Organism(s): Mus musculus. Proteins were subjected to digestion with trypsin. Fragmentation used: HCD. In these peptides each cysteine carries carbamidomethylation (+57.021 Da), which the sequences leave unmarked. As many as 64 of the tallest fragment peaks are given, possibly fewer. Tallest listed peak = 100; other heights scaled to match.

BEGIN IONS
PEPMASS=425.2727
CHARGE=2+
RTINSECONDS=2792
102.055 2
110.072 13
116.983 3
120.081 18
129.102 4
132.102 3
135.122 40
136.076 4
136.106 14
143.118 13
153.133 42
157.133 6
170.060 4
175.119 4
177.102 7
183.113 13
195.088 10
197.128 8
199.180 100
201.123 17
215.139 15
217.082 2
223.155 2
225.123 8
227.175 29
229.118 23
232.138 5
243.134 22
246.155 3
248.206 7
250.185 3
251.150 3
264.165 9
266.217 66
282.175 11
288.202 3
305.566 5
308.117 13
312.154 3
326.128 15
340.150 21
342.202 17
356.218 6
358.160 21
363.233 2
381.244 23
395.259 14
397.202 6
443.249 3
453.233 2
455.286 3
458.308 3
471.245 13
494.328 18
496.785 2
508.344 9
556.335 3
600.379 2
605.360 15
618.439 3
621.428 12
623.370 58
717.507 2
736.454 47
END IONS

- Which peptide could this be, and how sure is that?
    LLEIDLK[Label:13C(6)] - 0.99

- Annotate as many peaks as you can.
  102.055 immonium E; 135.122 y1-H2O; 136.106 y1-NH3; 153.133 y1; 199.180 a2; 201.123 int. ID-CO; 215.139 int. LE-CO; 225.123 int. LE-H2O; 227.175 b2; 229.118 int. ID; 243.134 int. LE; 248.206 y2-H2O; 266.217 y2; 340.150 int. EID-H2O; 342.202 int. IDL; 356.218 b3; 358.160 int. EID; 363.233 y3-H2O; 381.244 y3; 471.245 int. LEID; 494.328 y4; 605.360 y5-H2O; 623.370 y5; 736.454 y6

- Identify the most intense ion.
  It is a2 at m/z 199.180: the first 2 residues (LL), charge 1+, minus CO.

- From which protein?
  Serine/arginine-rich splicing factor 6 (Srsf6, Q3TWW8), residues 28 to 34.

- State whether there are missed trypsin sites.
  Count: 0.

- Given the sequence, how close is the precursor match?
  The theoretical value, m/z 425.2730, yields a relative error of -0.7 ppm.